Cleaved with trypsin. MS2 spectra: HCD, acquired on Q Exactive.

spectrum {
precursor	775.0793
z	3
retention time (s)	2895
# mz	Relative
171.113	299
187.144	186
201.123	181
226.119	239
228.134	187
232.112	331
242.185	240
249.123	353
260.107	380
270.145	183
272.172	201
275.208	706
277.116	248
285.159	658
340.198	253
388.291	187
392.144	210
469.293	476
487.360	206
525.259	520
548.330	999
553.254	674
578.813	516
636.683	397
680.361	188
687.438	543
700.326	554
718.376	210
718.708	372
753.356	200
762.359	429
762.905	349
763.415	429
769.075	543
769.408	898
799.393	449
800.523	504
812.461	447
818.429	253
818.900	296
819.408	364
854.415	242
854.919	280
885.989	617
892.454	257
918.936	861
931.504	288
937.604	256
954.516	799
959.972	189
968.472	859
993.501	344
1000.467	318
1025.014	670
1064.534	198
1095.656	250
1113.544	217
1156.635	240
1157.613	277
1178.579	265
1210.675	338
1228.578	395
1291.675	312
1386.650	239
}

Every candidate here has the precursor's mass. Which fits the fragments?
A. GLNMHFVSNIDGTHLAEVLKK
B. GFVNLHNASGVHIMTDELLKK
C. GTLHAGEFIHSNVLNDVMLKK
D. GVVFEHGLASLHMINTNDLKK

Candidate A. The matched b and y ions number 27 for A, 4 for B, 4 for C and 4 for D.

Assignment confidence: high, 99%
Identified fragments:
b(2): 171.11
int LN: 228.13
int LK: 242.19
y(2): 275.21
b(3): 285.16
y(3): 388.29
y(8) 2+: 469.29
y(4): 487.36
a(5): 525.26
y(10) 2+: 548.33
b(5): 553.25
y(18) 3+: 680.36
y(6): 687.44
b(6): 700.33
y(19) 3+: 718.38
y(19) 3+ iso1: 718.71
b(14)-H2O 2+: 753.36
b(14) 2+: 762.36
precursor-H2O 3+: 769.08
precursor-NH3 3+: 769.41
b(7): 799.39
y(7): 800.52
y(15) 2+: 812.46
b(15) 2+: 818.90
b(15) 2+ iso1: 819.41
b(16) 2+: 854.42
b(16) 2+ iso1: 854.92
y(16) 2+: 885.99
b(17) 2+: 918.94
y(17) 2+: 954.52
b(18) 2+: 968.47
b(9): 1000.47
b(19) 2+: 1025.01
y(10): 1095.66
b(10): 1113.54
y(11): 1210.68
b(11): 1228.58
b(13): 1386.65